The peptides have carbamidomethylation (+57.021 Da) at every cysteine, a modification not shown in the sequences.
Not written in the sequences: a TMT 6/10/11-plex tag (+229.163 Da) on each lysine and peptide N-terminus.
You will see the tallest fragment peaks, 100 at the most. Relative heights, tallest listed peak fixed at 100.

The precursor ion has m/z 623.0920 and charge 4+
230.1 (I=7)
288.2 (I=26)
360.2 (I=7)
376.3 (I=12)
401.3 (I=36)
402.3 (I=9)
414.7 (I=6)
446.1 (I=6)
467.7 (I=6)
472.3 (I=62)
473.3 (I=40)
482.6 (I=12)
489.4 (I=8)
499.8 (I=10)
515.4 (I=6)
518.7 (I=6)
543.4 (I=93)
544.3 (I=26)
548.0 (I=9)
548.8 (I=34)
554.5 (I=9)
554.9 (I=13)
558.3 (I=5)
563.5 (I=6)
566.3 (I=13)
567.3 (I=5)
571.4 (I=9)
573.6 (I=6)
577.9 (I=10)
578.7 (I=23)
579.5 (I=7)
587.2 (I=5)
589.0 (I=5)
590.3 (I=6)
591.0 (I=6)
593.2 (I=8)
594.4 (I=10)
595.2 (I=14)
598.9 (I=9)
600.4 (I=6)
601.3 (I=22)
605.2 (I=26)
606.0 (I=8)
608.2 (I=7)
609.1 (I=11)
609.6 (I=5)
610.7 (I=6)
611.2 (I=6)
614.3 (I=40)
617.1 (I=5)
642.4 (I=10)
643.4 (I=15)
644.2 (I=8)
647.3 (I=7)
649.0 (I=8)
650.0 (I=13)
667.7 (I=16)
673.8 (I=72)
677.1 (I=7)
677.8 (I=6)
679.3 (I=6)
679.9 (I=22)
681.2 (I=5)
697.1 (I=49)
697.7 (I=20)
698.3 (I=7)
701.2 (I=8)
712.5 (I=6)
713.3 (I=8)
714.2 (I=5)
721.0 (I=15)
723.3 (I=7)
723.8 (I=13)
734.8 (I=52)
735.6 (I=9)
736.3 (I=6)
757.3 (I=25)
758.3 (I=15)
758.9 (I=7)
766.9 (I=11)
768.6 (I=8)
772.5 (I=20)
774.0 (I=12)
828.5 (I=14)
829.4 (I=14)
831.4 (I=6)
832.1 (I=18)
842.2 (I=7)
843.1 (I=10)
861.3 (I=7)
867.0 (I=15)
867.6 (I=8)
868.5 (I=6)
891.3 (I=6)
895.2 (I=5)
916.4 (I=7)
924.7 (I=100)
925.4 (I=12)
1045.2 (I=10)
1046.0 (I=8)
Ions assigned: y2 +IR 288.2; y3 +L 401.3; y4 +A 472.3; y5 +A 543.4; y6 +V 642.4; y7 +D 757.3; y8 +A 828.5; b9(2+) 766.9; b10(2+) +E 831.4; b11(2+) +A 867.0; b12(2+) +D 924.7; b15(2+) +VAA 1045.2; y11(2+) or b5(2+) 566.3; y13(2+) or b7(2+) 679.9; y3 M+1 402.3; y5 M+1 544.3; y7 M+1 758.3
Peptide matches:
* NKEN(deam)WLNSSEADVAALIR 55%
* N(deam)KENWLNSSEADVAALIR 40%

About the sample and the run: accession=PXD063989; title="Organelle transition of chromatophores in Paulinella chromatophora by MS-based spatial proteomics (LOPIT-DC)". The sample is from Paulinella chromatophora. The sample: material: cells; channels: 10 differential centrifugation fractions plus whole cell lysate. Enzymatic digestion was performed using trypsin. Mass spectrometer Orbitrap Fusion Lumos, fragmentation CID. Low-resolution MS/MS; allow 0.5 m/z on fragment masses.